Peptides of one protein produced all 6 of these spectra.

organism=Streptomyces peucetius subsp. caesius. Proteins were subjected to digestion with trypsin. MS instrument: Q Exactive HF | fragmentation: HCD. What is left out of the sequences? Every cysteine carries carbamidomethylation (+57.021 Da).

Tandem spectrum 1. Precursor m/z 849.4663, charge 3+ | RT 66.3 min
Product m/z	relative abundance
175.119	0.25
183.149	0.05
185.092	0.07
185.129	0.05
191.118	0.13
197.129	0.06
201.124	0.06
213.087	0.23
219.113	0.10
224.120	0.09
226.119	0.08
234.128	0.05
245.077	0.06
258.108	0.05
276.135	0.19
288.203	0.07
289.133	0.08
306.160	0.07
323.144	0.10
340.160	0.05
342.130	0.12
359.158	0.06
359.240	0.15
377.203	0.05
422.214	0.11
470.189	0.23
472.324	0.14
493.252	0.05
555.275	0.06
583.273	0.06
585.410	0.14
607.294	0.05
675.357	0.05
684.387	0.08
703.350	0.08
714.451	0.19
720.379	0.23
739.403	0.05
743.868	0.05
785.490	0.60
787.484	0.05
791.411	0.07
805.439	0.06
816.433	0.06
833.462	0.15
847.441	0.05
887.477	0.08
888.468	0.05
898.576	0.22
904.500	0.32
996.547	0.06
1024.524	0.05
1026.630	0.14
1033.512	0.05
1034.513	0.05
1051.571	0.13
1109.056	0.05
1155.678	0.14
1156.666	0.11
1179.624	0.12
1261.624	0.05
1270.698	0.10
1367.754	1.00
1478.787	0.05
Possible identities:
  GQHVANLLAFQPDEQIAEILAIR (secure, 99%)
Peak annotations: 1367.754 y12; 785.490 y7; 904.500 b9; 175.119 y1; 720.379 b7; 213.087 int PD; 470.189 int QPDE; 898.576 y8; 714.451 y6; 276.135 int FQ; 359.240 y3; 833.462 b8; 585.410 y5; 472.324 y4; 1026.630 y9; 1155.678 y10; 191.118 int AF-28; 1051.571 b10; 342.130 int PDE; 1179.624 b11; 422.214 b4; 1270.698 y11; 323.144 b3; 219.113 int AF; 226.119 int QP; 684.387 y12^2; 703.350 b7-17; 887.477 b9-17; 185.092 int PD-28; 288.203 y2; 816.433 b8-17; 245.077 int DE; 583.273 int PDEQI; 1478.787 y13-17; 493.252 b5; 607.294 b6; 739.403 y13-18^2; 185.129 int LA; 258.108 int EQ

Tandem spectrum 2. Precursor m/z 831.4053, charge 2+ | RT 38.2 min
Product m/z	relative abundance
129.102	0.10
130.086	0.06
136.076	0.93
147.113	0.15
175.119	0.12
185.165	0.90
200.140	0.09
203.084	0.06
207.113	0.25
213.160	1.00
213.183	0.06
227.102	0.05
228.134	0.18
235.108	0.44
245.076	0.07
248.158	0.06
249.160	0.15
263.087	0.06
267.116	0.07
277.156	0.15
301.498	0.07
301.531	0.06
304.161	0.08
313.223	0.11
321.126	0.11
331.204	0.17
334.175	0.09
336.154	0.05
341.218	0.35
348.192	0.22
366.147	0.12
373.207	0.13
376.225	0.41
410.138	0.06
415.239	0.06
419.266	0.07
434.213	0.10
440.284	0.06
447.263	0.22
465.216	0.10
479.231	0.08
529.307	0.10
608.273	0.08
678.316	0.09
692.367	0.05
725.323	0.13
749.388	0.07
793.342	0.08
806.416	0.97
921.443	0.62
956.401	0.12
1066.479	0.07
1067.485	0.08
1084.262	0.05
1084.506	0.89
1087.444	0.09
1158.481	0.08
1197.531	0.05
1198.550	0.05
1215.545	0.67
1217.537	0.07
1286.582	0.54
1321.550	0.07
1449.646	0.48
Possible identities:
  VLYAMYDGGYRPEK (secure, 99%)
Peak annotations: 213.160 b2; 806.416 y7; 136.076 immonium Y; 185.165 a2; 1084.506 y9; 1215.545 y10; 921.443 y8; 1286.582 y11; 1449.646 y12; 235.108 int YA; 376.225 b3; 207.113 int YA-28; 447.263 b4; 348.192 int LYA; 277.156 int LY; 147.113 y1; 249.160 int LY-28; 373.207 y3; 725.323 y12^2; 366.147 int YAM; 434.213 int GGYR; 129.102 y1-18; 529.307 y4; 1067.485 y9-17; 608.273 y10^2; 479.231 int LYAM; 749.388 y6; 419.266 a4; 130.086 y1-17; 410.138 int MYD; 203.084 int AM; 692.367 y5; 227.102 int PE; 1197.531 y10-18

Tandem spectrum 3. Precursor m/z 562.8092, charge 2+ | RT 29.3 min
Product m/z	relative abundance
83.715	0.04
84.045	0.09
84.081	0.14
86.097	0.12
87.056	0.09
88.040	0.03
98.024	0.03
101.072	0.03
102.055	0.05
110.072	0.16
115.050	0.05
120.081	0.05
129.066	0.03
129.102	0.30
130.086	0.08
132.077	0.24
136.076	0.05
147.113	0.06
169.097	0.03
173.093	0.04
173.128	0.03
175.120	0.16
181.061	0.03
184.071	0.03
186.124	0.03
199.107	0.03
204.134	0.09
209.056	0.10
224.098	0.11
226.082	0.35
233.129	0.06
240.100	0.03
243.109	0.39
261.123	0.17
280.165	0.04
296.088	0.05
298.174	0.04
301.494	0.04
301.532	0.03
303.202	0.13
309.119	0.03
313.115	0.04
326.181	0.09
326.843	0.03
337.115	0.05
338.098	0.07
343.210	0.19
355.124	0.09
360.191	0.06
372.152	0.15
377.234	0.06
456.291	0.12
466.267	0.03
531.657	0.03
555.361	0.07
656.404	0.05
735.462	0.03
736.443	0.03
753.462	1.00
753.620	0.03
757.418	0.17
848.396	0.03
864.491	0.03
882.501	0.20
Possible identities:
  NQEPTVLPAR (secure, 99%)
Peak annotations: 753.462 y7; 243.109 b2; 226.082 b2-17; 882.501 y8; 343.210 y3; 175.120 y1; 372.152 b3; 86.097 immonium L/I; 456.291 y4; 87.056 a1; 84.045 immonium E-18; 326.181 y3-17; 355.124 b3-17; 555.361 y5; 377.234 y7^2; 102.055 immonium E; 656.404 y6; 298.174 int PTV; 280.165 int PTV-18; 199.107 int PT; 864.491 y8-18; 736.443 y7-17; 735.462 y7-18; 169.097 int PA; 101.072 immonium Q

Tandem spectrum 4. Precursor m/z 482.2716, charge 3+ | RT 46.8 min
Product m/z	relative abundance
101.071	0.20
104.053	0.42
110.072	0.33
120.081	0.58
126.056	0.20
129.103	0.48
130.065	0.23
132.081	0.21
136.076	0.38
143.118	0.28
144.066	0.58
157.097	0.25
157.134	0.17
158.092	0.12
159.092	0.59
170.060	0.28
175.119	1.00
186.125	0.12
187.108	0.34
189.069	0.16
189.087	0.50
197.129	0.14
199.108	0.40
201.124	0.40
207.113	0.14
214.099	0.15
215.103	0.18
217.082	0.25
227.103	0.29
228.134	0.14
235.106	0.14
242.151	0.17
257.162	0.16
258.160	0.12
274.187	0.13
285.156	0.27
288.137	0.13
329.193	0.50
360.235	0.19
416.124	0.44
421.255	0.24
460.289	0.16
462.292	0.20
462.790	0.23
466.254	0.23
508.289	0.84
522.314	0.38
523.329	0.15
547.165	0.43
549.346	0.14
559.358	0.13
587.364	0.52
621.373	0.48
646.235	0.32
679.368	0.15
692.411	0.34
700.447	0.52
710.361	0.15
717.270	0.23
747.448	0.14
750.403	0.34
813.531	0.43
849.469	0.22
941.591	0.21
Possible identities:
  DTMGVQLINLGKR (secure, 99%)
Peak annotations: 175.119 y1; 700.447 y6; 587.364 y5; 189.087 a2; 813.531 y7; 104.053 immonium M; 285.156 int GVQ; 217.082 b2; 462.790 y8-17^2; 941.591 y8; 101.071 immonium Q; 360.235 y3; 549.346 y10^2; 288.137 int MGV; 158.092 y1-17

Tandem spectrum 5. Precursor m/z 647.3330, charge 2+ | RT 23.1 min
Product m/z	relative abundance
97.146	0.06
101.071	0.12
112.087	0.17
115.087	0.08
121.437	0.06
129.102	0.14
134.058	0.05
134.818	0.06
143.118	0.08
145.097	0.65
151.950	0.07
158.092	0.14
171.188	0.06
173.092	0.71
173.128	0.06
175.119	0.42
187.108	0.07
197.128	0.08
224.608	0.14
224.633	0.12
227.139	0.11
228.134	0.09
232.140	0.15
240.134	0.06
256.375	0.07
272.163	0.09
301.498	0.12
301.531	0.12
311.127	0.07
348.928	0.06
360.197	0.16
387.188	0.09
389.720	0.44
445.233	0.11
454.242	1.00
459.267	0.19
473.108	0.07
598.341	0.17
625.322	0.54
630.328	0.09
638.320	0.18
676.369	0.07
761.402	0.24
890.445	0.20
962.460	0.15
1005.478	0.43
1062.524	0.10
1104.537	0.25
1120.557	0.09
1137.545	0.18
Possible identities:
  TAVDEYRVQGR (secure, 99%)
Peak annotations: 454.242 y7^2; 173.092 b2; 145.097 a2; 389.720 y6^2; 1005.478 y8-17; 175.119 y1; 1104.537 y9-17; 761.402 y6-17; 890.445 y7-17; 459.267 y4; 638.320 parent-18^2; 112.087 immonium R-17; 598.341 y5-17; 360.197 y3; 232.140 y2; 158.092 y1-17; 101.071 immonium Q; 445.233 y7-18^2; 1062.524 b9; 387.188 b4; 228.134 int VQ; 272.163 b3

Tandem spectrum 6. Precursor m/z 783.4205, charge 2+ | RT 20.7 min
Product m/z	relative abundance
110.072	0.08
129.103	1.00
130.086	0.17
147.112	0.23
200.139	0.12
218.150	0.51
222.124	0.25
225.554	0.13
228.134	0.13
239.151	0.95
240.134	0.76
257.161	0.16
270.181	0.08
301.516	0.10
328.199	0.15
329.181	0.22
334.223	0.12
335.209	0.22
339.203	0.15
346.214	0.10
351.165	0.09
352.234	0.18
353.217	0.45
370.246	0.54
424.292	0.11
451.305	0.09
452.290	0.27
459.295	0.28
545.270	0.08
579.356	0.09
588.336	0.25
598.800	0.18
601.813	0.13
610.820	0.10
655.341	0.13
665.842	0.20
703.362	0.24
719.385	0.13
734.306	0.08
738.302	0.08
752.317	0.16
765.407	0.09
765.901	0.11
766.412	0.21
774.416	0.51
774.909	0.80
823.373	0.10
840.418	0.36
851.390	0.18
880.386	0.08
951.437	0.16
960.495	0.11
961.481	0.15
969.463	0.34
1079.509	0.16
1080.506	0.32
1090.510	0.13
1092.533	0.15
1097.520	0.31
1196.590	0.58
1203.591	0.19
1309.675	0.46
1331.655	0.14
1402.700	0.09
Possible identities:
  QKIVQEHDELQAK (secure, 99%)
Peak annotations: 129.103 y1-18; 239.151 b2-18; 774.909 parent-17^2; 240.134 b2-17; 1196.590 y10; 370.246 b3; 774.416 parent-18^2; 218.150 y2; 1309.675 y11; 353.217 b3-17; 840.418 y7; 969.463 y8; 1080.506 y9-17; 1097.520 y9; 459.295 y4; 452.290 b4-17; 588.336 y5; 703.362 y6; 147.112 y1; 329.181 y3-17; 665.842 b11-18^2; 1203.591 b10-17; 598.800 y10^2; 352.234 b3-18; 130.086 y1-17; 1079.509 y9-18; 257.161 b2; 328.199 y3-18; 961.481 b8-17; 1331.655 b11-17; 228.134 int VQ; 1090.510 b9-17; 719.385 y12^2; 655.341 y11^2; 601.813 b10-18^2; 200.139 y2-18; 960.495 b8-18; 610.820 b10^2; 451.305 b4-18; 1402.700 b12-17; 579.356 b5-18; 110.072 immonium H; 545.270 b9-18^2

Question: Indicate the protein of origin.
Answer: DNA gyrase subunit A (gyrA, A0ABY6I8N7).

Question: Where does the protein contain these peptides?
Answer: VLYAMYDGGYRPEK (63-76), NQEPTVLPAR (168-177), QKIVQEHDELQAK (456-468), GQHVANLLAFQPDEQIAEILAIR (600-622), TAVDEYRVQGR (747-757), DTMGVQLINLGKR (809-821).

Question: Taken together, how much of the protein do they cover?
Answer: Out of 867 residues, 84; that is 10%.